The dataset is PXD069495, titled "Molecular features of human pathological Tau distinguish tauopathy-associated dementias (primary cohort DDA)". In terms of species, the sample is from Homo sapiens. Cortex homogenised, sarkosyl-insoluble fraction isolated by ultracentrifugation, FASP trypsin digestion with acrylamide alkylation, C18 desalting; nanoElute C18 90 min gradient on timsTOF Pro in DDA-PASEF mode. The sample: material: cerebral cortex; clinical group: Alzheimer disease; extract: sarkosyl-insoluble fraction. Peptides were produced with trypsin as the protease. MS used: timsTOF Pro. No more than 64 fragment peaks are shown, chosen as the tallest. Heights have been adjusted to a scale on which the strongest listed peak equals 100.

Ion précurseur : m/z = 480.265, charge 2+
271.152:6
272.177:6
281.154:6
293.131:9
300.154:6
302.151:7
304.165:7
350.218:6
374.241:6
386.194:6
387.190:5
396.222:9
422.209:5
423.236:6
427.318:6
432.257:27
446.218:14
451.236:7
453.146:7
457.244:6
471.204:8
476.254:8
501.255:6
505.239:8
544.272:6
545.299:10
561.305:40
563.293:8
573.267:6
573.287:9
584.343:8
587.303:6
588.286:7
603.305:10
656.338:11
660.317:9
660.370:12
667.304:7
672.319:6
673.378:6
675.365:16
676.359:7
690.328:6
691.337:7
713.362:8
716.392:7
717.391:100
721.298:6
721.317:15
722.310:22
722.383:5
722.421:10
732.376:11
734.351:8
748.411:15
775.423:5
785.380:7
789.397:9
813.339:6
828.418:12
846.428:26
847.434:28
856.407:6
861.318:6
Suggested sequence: LEGVEKER - 99%
Mods: none | Formula: C40H70N12O15 | Calculated mass: 958.5084 Da | Explained intensity: 39% | From protein: Microtubule-associated protein RP/EB family member 2 (MAPRE2, Q15555) | Organism: Homo sapiens | Specificity: one end was not made by the enzyme
Labelled peaks: 281.154 = y4^2 | 300.154 = b3 | 304.165 = y2 | 387.190 = internal EKE | 432.257 = y3 | 544.272 = y4-NH3 | 561.305 = y4 | 660.370 = y5 | 717.391 = y6 | 828.418 = y7-H2O | 846.428 = y7 | 847.434 = y7 isotope